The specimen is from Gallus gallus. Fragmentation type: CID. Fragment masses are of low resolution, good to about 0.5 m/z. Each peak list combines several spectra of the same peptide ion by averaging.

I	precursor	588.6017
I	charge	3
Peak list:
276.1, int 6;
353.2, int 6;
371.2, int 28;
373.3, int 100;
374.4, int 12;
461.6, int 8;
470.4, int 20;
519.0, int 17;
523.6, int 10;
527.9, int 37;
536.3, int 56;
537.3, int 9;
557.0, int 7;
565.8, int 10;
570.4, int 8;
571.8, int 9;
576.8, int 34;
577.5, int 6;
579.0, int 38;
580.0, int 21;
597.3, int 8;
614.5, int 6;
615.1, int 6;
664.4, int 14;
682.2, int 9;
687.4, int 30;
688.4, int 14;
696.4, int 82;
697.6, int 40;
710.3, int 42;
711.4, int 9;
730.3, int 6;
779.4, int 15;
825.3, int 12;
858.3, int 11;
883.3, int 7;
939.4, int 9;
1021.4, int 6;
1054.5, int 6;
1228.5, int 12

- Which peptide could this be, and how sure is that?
  QEIPEIDC(cam)DQYPTR (99%)

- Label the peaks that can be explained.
  373.3  y3
696.4  b11^2
536.3  y4
710.3  b6
527.9  y8^2
687.4  b11-H2O^2
371.2  b3
470.4  y7^2
779.4  y6
664.4  y5
1228.5  b10
374.4  y3 iso1
825.3  b7
711.4  b6 iso1
939.4  y7
537.3  y4 iso1
597.3  b5
353.2  b3-H2O
1054.5  y8
276.1  y2
615.1  b10^2

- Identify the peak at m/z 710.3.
  m/z 710.3 is b6: the first 6 residues (QEIPEI), charge 1+.